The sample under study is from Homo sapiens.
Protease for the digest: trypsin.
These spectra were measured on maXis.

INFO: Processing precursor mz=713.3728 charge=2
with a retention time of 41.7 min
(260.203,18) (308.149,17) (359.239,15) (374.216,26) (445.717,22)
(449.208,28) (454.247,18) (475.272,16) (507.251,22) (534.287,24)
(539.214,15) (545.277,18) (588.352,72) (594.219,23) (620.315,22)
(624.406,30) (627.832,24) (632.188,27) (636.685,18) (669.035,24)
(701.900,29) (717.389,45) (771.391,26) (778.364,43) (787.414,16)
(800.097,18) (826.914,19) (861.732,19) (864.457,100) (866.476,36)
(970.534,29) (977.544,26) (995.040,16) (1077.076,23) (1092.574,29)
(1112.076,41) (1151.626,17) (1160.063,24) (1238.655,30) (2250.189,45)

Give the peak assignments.
374.216 y4, 588.352 y6 +LT, 717.389 y7 +E, 864.457 y8 +F, 977.544 y9 +I, 1092.574 y10 +D, 620.315 y11^2 +F, 449.208 b4

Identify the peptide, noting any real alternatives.
SVFDIFELTGAAR
Est. probability: 0.99

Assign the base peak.
m/z 864.457 represents y8, namely the last 8 residues (FELTGAAR), charge 1+.

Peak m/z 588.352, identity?
It is y6 at m/z 588.352: the last 6 residues (LTGAAR), charge 1+.

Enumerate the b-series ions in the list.
b4.